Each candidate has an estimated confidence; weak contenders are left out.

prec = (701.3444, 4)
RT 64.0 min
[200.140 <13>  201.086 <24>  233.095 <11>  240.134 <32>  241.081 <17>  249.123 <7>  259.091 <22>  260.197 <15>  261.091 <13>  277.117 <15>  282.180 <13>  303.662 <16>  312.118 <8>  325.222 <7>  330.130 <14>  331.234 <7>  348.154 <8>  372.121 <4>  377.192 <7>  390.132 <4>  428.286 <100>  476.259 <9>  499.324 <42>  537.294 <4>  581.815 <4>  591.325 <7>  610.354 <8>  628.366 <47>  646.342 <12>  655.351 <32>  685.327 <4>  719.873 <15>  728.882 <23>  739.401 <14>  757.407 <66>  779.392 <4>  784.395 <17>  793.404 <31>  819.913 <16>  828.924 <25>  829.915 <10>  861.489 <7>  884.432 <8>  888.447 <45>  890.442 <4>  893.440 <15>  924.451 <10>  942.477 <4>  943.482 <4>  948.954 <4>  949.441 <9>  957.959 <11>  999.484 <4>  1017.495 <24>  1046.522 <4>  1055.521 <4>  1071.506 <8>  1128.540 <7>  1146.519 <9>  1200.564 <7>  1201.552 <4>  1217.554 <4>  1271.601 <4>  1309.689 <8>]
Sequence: EKKPAAHVFTAEFEAEEMEEAPAIK [high, 99%]
PTMs: none; Chemical formula: C125H192N30O41S; Calculated mass: 2801.3582 Da; Error: -3.5 ppm; Backbone bonds with an ion: 13 of 24; Protein match: Ribosome hibernation promoting factor (raiA, A0AAX1K1E3); Residues: 102-126; Organism: Streptococcus mutans; Precursor neutral mass: 2801.348 Da; Order not shown by the fragments: E1-V8, F9-E12, I24-K25
Peak labels: 260.197 = y2 | 331.234 = y3 | 428.286 = y4 | 499.324 = y5 | 628.366 = y6 | 757.407 = y7 | 888.447 = y8 | 1017.495 = y9 | 1146.519 = y10 | 1217.554 = y11 | 861.489 = b8 | 1309.689 = b12 | 655.351 = b12^2 | 728.882 = b13^2 | 793.404 = b14^2 | 828.924 = b15^2 | 893.440 = b16^2 | 957.959 = b17^2 | 610.354 = y6-18 | 739.401 = y7-18 | 999.484 = y9-18 | 240.134 = b2-18 | 537.294 = b5-17 | 581.815 = b11-18^2 | 646.342 = b12-18^2 | 719.873 = b13-18^2 | 784.395 = b14-18^2 | 819.913 = b15-18^2 | 884.432 = b16-18^2 | 948.954 = b17-18^2 | 949.441 = b17-17^2 | 201.086 = int(AE) | 233.095 = int(EM-28) | 241.081 = int(EE-18) | 249.123 = int(FT) | 259.091 = int(EE) | 261.091 = int(EM) | 277.117 = int(EF) | 282.180 = int(PAI) | 312.118 = int(EAE-18) | 330.130 = int(EAE) | 348.154 = int(AEF) | 372.121 = int(EEM-18) | 377.192 = int(PAAH) | 390.132 = int(EEM) | 476.259 = int(PAAHV)

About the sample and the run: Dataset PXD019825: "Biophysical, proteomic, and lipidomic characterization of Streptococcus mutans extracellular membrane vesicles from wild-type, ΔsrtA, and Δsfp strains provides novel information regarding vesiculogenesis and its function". Material from Streptococcus mutans serotype C was analysed. Experimental condition: material: cytoplasmic membrane; medium: Terleckyj defined medium; genotype: wild type. The proteins underwent trypsin digestion. Measurements were performed with Q Exactive HF as the instrument.